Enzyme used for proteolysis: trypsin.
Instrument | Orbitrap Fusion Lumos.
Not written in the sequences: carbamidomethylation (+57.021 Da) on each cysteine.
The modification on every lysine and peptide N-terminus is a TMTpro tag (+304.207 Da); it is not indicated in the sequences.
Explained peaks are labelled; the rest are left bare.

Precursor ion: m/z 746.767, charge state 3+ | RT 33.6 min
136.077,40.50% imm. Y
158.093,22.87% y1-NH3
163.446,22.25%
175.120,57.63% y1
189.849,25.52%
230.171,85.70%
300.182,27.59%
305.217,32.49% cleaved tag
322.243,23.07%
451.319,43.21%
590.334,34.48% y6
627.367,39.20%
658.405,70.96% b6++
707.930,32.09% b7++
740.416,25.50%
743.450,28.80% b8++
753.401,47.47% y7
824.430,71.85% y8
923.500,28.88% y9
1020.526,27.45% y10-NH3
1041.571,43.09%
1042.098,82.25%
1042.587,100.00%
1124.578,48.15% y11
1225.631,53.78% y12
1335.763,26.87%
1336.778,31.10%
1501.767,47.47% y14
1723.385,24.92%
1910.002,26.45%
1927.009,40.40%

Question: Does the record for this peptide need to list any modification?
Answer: No, none.

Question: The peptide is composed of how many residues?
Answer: 15 amino acid residues.

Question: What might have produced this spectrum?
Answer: KYLTSNVAYGSTGIR
Match confidence: 99%

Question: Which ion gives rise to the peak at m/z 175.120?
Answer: The peak at m/z 175.120 belongs to y1, i.e. the last residue (R), charge 1+.

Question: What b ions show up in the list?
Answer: b6, b7 and b8.